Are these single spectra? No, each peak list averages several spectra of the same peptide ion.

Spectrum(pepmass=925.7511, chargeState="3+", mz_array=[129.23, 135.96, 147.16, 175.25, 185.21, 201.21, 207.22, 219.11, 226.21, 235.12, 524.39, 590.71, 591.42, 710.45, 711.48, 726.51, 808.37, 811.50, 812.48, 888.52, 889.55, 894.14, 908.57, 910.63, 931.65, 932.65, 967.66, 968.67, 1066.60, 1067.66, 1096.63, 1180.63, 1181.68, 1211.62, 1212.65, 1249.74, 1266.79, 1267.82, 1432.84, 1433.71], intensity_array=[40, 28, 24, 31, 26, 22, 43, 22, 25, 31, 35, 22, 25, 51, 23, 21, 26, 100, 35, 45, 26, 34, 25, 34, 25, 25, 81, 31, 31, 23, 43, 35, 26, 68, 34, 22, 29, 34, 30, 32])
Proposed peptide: SFETIGHVC[Carbamidomethyl]M[Oxidation]ADSIDEGVTWSYVR (0.99)
PTMs: carbamidomethylation on C9 and oxidation on M10
Explained intensity: 56%
Bond coverage: 12 of 23
Labelled peaks:
imm. Y: 135.96
y1: 175.25
a2: 207.22
y3++: 219.11
b2: 235.12
y4: 524.39
y5: 710.45
y5 isotope: 711.48
b13++: 726.51
y6: 811.50
y6 isotope: 812.48
y7: 910.63
y8: 967.66
y8 isotope: 968.67
y9: 1096.63
y10: 1211.62
y10 isotope: 1212.65
b11: 1249.74
b13-H2O: 1433.71

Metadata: Biological source: Zea mays. Method used for fragmentation: HCD. The fragment scans are low resolution (about ±0.5 m/z).